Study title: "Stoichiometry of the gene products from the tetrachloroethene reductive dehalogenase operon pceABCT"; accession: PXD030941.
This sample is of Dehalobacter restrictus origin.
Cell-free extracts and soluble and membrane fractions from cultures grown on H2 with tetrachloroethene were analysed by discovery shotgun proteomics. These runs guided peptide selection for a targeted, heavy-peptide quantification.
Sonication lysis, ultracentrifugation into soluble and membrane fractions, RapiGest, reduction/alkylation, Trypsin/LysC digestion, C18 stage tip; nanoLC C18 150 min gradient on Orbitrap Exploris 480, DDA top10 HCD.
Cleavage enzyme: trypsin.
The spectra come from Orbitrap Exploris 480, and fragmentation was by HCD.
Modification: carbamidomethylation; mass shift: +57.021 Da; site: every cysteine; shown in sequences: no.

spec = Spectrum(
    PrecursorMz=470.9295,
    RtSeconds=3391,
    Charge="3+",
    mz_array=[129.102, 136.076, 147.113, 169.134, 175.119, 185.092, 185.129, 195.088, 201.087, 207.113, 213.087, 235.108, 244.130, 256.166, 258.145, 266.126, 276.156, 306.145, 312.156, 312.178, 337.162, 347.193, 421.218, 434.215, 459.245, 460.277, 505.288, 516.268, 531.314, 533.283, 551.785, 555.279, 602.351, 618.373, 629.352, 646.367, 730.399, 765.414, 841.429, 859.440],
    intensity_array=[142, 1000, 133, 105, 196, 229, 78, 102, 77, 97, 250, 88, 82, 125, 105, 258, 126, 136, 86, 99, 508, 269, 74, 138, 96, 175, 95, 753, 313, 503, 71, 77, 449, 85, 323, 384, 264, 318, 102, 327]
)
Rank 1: GHAAPVLYAALAEK (prob. 99%)
Modified residues: none; Mass error: -0.0 ppm; Intensity explained: 65%; Cleavages seen: 12 of 13; Protein: Transketolase (GQ588_14215, A0A857DLW0); Residues: 65-78; Stretches of unproven order: G1-H2
Ions assigned:
- y1, 147.113
- y2, 276.156
- y3, 347.193
- y4, 460.277
- y5, 531.314
- y6, 602.351
- y7, 765.414
- b2, 195.088
- b3, 266.126
- b4, 337.162
- b5, 434.215
- b6, 533.283
- b7, 646.367
- y1-H2O, 129.102
- y2-H2O, 258.145
- a6, 505.288
- a7, 618.373
- internal AL, 185.129
- internal AE, 201.087
- internal YA-CO, 207.113
- internal YA, 235.108
- internal AAL, 256.166
- internal YAA, 306.145
- immonium Y, 136.076
Apparently also in the isolation window: DPVSGVETLGFHR (3+, m/z 471.91): y1 175.119, b2 213.087, b3 312.156, y2 312.178, y3 459.245, y4 516.268, b6 555.279, y5 629.352, y6 730.399, y7 859.440